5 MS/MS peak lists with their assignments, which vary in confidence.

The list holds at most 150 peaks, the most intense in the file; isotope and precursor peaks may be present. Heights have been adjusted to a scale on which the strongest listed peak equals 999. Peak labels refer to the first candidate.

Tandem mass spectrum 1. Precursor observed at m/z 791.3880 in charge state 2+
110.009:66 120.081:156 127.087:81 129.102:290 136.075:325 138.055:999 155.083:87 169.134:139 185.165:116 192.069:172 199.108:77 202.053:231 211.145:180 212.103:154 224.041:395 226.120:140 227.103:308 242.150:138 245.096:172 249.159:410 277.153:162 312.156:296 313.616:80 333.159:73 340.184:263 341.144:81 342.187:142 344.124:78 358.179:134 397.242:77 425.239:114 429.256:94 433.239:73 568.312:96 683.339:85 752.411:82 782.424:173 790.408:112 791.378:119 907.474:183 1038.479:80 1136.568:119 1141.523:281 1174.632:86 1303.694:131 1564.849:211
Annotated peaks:
y4	433.24
y9	1038.48
b2	245.10
b3	358.18
y1-H2O	129.10
Interpretation: M(+15.99)PLVSMTEMLNTAK (prob. 55%); or MPLVSM(+15.99)TEMLNTAK (prob. 20%); or MPLVSMTEM(+15.99)LNTAK (prob. 10%)

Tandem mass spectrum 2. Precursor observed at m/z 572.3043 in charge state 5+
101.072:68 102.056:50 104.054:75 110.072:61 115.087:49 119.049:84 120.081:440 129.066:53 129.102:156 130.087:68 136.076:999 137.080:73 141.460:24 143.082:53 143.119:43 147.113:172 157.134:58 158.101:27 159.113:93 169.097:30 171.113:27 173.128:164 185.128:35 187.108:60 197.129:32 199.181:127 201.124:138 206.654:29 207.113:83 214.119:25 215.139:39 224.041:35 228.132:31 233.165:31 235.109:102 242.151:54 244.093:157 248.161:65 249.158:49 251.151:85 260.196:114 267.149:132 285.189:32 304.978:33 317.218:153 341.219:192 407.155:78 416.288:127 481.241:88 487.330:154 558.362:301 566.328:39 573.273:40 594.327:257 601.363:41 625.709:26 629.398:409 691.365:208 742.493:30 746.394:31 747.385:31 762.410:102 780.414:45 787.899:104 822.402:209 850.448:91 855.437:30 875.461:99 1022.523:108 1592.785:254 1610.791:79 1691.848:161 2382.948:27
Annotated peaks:
y1	147.11
y2	260.20
y3	317.22
y3++	159.11
y4	416.29
y6	558.36
y7	629.40
b14	1610.79
b15++	855.44
y1-H2O	129.10
y1-NH3	130.09
b14-H2O	1592.79
b15-H2O	1691.85
a2	199.18
internal AA-CO	115.09
internal AG	129.07
internal AA	143.08
internal AV-CO	143.12
internal IA-CO	157.13
internal AV	171.11
internal IS-CO	173.13
internal IA	185.13
internal IS	201.12
internal YA-CO	207.11
internal AAA	214.12
internal YA	235.11
internal LQ	242.15
internal AGD	244.09
internal AVGL	341.22
internal YAGD	407.16
imm. Q	101.07
imm. E	102.06
imm. M	104.05
imm. H	110.07
imm. Y	136.08
imm. Y M+1	137.08
Interpretation: ILQMHANSREEISTVYAGDIAAAVGLK (prob. 90%)
Molecular formula: C124H205N35O40S | Share of listed intensity explained: 62% | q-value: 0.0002

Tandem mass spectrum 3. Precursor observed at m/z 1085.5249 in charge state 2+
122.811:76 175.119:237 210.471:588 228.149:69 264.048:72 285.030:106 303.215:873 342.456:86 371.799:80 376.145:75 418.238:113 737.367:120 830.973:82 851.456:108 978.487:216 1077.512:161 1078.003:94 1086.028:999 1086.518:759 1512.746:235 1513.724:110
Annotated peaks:
y1	175.12
y2	303.22
y3	418.24
y6	737.37
y8	978.49
Interpretation: KTAENDGYEAIQLGFDDKR (prob. 90%)
Molecular formula: C93H144N26O34 | Share of listed intensity explained: 30% | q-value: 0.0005

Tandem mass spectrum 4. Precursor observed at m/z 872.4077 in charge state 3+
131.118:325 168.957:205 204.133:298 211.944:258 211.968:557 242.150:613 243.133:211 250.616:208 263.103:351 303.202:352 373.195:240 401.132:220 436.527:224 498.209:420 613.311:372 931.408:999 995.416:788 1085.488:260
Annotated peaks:
y2	204.13
y3	303.20
y9	995.42
y9++	498.21
b2	242.15
b5	613.31
internal FD	263.10
Interpretation: IQQGWFDFDVIVATPDM(+15.99)M(+15.99)GEVGK (prob. 60%); or another sequence or form (prob. 40%)

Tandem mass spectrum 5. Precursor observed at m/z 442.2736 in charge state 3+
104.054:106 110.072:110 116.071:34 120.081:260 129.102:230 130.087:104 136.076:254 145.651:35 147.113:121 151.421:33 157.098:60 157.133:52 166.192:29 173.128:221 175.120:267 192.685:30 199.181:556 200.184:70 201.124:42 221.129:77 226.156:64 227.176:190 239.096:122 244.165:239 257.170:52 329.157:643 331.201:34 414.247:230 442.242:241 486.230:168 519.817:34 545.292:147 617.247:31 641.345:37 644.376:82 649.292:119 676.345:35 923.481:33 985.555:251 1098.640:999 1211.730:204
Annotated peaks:
y1	175.12
y6	644.38
y9	985.56
y10	1098.64
y11	1211.73
b2	227.18
a2	199.18
a2 M+1	200.18
Interpretation: LLIANRGEIAVR (prob. 90%)
Molecular formula: C58H105N19O16 | Share of listed intensity explained: 39% | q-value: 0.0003

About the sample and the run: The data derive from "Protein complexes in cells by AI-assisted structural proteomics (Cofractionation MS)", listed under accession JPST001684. Organism(s): Bacillus subtilis subsp. subtilis str. 168. Enzyme used for proteolysis: trypsin. Spectra from Q Exactive.